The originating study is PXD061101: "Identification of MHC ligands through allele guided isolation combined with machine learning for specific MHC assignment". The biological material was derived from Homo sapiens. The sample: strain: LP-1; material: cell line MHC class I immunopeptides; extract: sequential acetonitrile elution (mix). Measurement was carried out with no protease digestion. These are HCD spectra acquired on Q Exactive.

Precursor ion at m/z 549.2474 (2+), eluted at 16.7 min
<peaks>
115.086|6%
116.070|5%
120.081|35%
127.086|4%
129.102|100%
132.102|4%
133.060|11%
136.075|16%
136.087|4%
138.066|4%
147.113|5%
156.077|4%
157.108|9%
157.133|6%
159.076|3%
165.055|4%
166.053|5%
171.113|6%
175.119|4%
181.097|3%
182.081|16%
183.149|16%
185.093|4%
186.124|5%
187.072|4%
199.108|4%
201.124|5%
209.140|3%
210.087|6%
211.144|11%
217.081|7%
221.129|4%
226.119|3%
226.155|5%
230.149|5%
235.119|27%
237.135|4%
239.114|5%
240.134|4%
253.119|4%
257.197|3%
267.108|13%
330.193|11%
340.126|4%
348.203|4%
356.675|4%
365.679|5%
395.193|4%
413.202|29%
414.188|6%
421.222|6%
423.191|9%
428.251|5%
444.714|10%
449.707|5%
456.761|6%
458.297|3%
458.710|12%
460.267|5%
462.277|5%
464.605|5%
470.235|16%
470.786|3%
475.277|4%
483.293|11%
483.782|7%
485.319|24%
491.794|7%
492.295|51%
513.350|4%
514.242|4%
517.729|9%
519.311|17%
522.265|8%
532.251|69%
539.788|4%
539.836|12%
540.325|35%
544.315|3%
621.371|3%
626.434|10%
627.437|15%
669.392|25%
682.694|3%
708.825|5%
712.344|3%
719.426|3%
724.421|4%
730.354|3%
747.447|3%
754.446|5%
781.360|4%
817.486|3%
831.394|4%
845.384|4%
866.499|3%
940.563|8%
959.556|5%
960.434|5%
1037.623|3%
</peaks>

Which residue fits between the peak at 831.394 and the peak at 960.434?
Delta = 129.040; match: glutamate (E) (residue mass 129.043).

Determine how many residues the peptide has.
9 residues.

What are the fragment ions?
[(120.081, "imm F"), (136.075, "imm Y"), (182.081, "y1"), (239.114, "a2"), (253.119, "y2"), (267.108, "b2"), (356.675, "b6-18^2"), (365.679, "b6^2"), (414.188, "b7-18^2"), (423.191, "b7^2"), (449.707, "b8-18^2"), (458.710, "b8^2"), (712.344, "b6-18"), (730.354, "b6"), (831.394, "y7"), (845.384, "b7"), (960.434, "y8")]

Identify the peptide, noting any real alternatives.
HESKFTDAY
Estimated probability: 98%

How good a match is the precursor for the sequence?
Expected m/z 549.2485; deviation -2.1 ppm.

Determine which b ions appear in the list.
b2, b6, b7 and b8.